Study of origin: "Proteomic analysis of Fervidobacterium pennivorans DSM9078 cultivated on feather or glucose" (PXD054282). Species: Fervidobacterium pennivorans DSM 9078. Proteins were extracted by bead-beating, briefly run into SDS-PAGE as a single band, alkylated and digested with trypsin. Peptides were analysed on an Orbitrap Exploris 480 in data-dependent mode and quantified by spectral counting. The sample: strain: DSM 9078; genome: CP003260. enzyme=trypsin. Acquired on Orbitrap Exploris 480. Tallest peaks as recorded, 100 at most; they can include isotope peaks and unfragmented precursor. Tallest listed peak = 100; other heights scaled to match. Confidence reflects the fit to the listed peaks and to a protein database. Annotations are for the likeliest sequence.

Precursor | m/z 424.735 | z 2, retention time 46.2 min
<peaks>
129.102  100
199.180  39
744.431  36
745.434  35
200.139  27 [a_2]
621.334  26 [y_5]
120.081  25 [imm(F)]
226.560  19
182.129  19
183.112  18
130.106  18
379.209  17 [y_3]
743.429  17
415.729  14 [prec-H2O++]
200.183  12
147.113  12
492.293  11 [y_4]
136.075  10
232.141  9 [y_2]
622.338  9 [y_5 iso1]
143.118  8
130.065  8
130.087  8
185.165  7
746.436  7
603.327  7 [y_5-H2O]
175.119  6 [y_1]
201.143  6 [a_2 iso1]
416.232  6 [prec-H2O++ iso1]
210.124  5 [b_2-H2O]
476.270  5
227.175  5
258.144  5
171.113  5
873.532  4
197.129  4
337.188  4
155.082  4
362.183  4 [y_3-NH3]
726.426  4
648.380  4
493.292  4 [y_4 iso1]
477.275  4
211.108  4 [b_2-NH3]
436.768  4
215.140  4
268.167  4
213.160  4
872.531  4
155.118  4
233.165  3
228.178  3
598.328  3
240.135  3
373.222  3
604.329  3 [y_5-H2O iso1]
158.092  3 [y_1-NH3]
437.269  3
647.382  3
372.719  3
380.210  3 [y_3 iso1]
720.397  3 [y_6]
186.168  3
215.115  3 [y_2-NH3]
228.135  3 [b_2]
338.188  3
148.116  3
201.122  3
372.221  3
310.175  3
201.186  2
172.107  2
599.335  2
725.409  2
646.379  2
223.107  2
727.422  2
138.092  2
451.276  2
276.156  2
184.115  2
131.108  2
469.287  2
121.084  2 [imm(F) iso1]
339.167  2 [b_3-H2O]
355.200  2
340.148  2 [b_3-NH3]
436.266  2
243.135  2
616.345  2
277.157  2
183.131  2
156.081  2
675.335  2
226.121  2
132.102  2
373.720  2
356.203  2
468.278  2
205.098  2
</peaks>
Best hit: QVEIFGR
P(correct): 99%
Formula: C38H61N11O11
Theoretical neutral mass: 847.4552 Da
Matched intensity: 28%
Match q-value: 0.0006
Taxon: Fervidobacterium pennivorans
Residues whose order the peaks leave open: none